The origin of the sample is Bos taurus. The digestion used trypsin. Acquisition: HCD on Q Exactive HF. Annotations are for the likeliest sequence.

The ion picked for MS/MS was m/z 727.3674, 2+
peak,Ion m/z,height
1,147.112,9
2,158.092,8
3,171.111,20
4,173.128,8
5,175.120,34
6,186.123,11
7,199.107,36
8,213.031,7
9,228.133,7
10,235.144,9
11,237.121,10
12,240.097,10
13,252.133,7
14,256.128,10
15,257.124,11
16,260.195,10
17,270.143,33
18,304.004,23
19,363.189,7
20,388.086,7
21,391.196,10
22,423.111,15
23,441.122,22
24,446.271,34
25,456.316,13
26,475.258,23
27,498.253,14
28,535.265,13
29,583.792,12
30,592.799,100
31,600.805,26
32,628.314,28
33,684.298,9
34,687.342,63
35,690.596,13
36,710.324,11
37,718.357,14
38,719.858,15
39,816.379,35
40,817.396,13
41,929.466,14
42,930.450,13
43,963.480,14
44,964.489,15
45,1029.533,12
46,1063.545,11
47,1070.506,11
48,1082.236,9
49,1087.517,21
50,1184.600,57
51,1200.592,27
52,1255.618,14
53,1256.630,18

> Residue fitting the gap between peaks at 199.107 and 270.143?
A residue mass of 71.037, that of alanine (A), matches the observed gap of 71.036.

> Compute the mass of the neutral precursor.
M = (m/z − 1.00728) × 2 = 1452.720 Da.

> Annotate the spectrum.
175.12 = y1 +R, 475.26 = y5, 687.34 = y7 +PD, 816.38 = y8 +E, 929.47 = y9 +L, 1087.52 = y11 +GT, 1184.60 = y12 +P, 592.80 = y12 2+, 1255.62 = y13 +A, 628.31 = y13 2+, 199.11 = b2 +TP, 270.14 = b3 +A, 158.09 = y1-NH3, 1070.51 = y11-NH3, 535.27 = y11-H2O 2+, 583.79 = y12-H2O 2+, 252.13 = b3-H2O, 171.11 = a2, 718.36 = parent-H2O 2+, 256.13 = internal PGT, 498.25 = internal PGTLE, 1256.63 = y13 M+1

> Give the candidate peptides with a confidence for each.
  TPAPGTLEPDAAASR [0.99]

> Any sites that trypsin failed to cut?
Missed sites: 0.

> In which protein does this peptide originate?
Refilin B (RFLNB, F1MEL7), residues 53 to 67.